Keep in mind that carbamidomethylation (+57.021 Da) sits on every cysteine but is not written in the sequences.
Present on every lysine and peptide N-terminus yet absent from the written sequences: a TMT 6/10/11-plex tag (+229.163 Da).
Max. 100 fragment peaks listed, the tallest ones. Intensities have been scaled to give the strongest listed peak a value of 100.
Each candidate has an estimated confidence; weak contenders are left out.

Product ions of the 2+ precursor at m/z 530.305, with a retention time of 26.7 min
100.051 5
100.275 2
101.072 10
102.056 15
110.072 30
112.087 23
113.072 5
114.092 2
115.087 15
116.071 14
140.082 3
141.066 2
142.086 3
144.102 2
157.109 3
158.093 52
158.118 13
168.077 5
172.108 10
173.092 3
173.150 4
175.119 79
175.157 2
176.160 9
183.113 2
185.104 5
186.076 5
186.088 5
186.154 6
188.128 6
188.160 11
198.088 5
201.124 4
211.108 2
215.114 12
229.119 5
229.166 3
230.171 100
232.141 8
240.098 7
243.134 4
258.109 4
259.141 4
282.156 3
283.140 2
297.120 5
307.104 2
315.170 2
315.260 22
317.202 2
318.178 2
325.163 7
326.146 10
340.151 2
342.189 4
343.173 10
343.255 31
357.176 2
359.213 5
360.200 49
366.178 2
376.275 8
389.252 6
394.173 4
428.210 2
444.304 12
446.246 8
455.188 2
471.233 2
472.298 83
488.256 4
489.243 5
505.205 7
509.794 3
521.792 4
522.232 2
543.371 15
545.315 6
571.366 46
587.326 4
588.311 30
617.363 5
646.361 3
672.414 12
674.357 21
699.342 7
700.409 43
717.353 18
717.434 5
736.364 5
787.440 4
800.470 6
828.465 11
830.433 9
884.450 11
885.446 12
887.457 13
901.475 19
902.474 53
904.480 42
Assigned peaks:
Q immonium 101.072
E immonium 102.056
R-NH3 immonium 112.087
y(1)-H2O 157.109
y(1)-NH3 158.093
y(1) 175.119
int(QG) 186.088
int(EV-CO) 201.124
int(EV-H2O) 211.108
y(2)-NH3 215.114
int(EV) 229.119
intact tag 230.171
y(2) 232.141
int(EQ-H2O) 240.098
int(EQ) 258.109
a(1) 315.260
y(3)-H2O 342.189
y(3)-NH3 343.173
b(1) 343.255
int(VEQ) 357.176
y(3) 360.200
a(2) 444.304
y(4)-H2O 471.233
b(2) 472.298
y(4) 489.243
precursor-NH3^2 521.792
a(3) 543.371
b(3) 571.366
y(5) 588.311
a(4) 672.414
y(6)-H2O 699.342
b(4) 700.409
y(6) 717.353
a(5) 800.470
b(5) 828.465
Hits:
#1 LEVEQGR, 0.99
Theoretical neutral mass: 1058.5923 Da | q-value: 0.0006 | Order taken from the database: none

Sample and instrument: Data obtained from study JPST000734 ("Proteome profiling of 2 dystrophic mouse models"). Species sampled: Mus musculus. Sample conditions: strain: C57BL/6 background; material: tibialis anterior muscle; health: mixed: healthy and Duchenne muscular dystrophy models; time: 16 weeks of age; multiplexed genotypes: wild type, mdx, mdx52 (3 mice each); fraction: IEF fraction 46. Proteolytic enzyme: trypsin. The instrument was Q Exactive, and the fragmentation method was HCD.